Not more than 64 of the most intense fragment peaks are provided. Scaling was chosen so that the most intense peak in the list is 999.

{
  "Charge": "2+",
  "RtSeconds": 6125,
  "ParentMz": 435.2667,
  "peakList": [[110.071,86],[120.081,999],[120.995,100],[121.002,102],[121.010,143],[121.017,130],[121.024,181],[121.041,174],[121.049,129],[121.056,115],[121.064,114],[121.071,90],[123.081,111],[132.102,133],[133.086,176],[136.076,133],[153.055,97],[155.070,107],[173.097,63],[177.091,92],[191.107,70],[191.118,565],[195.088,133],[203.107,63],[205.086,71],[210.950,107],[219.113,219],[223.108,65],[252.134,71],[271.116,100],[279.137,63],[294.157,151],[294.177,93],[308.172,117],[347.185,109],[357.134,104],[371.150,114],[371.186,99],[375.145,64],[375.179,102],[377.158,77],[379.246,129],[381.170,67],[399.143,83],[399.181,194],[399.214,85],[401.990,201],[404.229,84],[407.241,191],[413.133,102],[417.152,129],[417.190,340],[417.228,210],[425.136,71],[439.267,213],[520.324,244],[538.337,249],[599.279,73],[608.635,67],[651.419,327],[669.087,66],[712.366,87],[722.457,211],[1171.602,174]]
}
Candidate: FALVGHLL - 0.99
Elemental formula: C43H68N10O9
Calculated monoisotopic mass: 868.5171 Da
Mass error: +2.0 ppm
Bonds covered: 5 of 7
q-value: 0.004
Protein's organism: Homo sapiens
Residues the ladder does not order: G5-L7
Assignments:
m/z 110.07: immonium H
m/z 120.08: immonium F
m/z 132.10: y1
m/z 191.12: a2
m/z 219.11: b2
m/z 294.16: int VGH
m/z 308.17: int GHL
m/z 407.24: int LVGH
m/z 439.27: y4
m/z 538.34: y5
m/z 651.42: y6
m/z 722.46: y7

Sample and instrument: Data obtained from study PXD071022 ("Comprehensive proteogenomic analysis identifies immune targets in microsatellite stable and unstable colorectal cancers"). Species: Homo sapiens. Conditions of this sample: material: primary tumor tissue (colon); clinical group: gastrointestinal stromal tumor; extract: HLA class I peptides (W6/32 immunoprecipitation). Undigested sample; no protease applied. Spectrometer: Orbitrap Ascend.